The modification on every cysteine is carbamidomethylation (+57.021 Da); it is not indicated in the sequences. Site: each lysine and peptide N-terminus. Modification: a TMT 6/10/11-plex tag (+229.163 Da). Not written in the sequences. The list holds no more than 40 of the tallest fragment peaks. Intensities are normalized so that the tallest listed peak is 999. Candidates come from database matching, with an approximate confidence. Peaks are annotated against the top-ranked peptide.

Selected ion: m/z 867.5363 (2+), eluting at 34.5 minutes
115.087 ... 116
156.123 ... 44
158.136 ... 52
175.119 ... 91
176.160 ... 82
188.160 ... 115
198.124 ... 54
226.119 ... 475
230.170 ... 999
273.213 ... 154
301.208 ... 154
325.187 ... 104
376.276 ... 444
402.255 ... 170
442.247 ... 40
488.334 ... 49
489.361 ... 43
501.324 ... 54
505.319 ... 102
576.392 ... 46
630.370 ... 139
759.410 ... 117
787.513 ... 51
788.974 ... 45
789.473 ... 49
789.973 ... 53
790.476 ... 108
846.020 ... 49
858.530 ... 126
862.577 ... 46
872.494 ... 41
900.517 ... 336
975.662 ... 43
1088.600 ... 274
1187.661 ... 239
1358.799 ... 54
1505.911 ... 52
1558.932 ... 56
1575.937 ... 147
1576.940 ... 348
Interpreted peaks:
376.276,y1
505.319,y2
862.577,y3
975.662,y4
488.334,y4^2
301.208,b1
402.255,b2
501.324,b3
630.370,b4
759.410,b5
872.494,b6
1358.799,b8
273.213,a1
858.530,precursor-H2O^2
230.170,cleaved tag
Leading candidate: ATVEELKEK
Match probability: 99%
Formula: C69[13C]12H139N14[15N]3O23
Calculated mass: 1733.0543 Da
Precursor mass error: +2.1 ppm
Matched intensity: 47%
Bonds covered: 8 of 8
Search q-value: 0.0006
Measured neutral mass: 1733.058 Da
Residues the ladder does not order: none

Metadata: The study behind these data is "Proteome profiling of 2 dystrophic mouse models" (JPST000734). This sample is of Mus musculus origin. Sample details: strain: C57BL/6 background; material: tibialis anterior muscle; health: mixed: healthy and Duchenne muscular dystrophy models; time: 16 weeks of age; multiplexed genotypes: wild type, mdx, mdx52 (3 mice each); fraction: IEF fraction 72. Protease for the digest: trypsin. The spectra come from Q Exactive, and fragmentation was by HCD.